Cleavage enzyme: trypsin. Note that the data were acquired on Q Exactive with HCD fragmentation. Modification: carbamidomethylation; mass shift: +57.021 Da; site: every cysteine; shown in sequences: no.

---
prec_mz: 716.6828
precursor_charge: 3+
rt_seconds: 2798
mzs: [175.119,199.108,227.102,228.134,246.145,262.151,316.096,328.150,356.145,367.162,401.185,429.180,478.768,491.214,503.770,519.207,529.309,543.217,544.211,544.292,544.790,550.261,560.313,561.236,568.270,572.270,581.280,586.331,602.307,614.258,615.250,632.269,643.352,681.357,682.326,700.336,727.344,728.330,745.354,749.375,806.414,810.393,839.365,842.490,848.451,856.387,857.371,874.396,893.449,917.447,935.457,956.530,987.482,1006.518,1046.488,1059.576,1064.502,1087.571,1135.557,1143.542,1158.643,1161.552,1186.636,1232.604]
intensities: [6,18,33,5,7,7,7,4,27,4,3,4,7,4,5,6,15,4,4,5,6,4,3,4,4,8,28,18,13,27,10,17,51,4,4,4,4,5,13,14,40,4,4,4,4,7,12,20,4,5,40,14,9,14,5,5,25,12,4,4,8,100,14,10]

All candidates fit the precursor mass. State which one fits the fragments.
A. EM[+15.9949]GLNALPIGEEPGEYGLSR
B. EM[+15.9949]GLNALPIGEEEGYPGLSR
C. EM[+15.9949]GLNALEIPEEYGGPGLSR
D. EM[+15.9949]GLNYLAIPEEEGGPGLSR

The answer is C, EM[+15.9949]GLNALEIPEEYGGPGLSR.

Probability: 0.99
Explained peaks: 175.119 is y1, 199.108 is internal-PE-CO, 227.102 is internal-PE, 228.134 is internal-LN, 262.151 is y2, 316.096 is b3-H2O, 356.145 is internal-PEE, 429.180 is b4-H2O, 519.207 is internal-PEEY, 529.309 is y5, 543.217 is b5-H2O, 544.211 is b5-NH3, 561.236 is b5, 568.270 is b6-CH4SO, 572.270 is y11-H2O^2, 581.280 is y11^2, 586.331 is y6, 614.258 is b6-H2O, 632.269 is b6, 643.352 is y7, 681.357 is b7-CH4SO, 727.344 is b7-H2O, 728.330 is b7-NH3, 745.354 is b7, 806.414 is y8, 810.393 is b8-CH4SO, 856.387 is b8-H2O, 857.371 is b8-NH3, 874.396 is b8, 917.447 is y9-H2O, 935.457 is y9, 987.482 is b9, 1046.488 is y10-H2O, 1064.502 is y10, 1143.542 is y11-H2O, 1161.552 is y11